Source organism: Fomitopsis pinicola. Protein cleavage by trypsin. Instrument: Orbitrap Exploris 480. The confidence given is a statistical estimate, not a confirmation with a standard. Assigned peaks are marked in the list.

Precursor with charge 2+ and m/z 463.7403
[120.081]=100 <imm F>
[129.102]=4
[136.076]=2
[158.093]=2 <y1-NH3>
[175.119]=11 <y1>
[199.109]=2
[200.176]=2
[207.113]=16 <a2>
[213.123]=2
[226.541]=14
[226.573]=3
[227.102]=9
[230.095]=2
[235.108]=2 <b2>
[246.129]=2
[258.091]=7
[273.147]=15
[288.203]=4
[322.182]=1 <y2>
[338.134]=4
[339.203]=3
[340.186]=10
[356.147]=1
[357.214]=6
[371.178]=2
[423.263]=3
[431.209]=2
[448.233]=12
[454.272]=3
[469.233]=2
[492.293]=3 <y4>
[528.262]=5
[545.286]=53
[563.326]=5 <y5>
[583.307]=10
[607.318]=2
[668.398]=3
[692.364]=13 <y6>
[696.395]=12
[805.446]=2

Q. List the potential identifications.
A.
1) SFEAGLFR, 99%
Apparently also in the isolation window: KVEPELFPC[Carbamidomethyl]LR [z=3] - 288.203 y2, 357.214 b3, 448.233 y3, 545.286 y4, 583.307 b5, 696.395 b6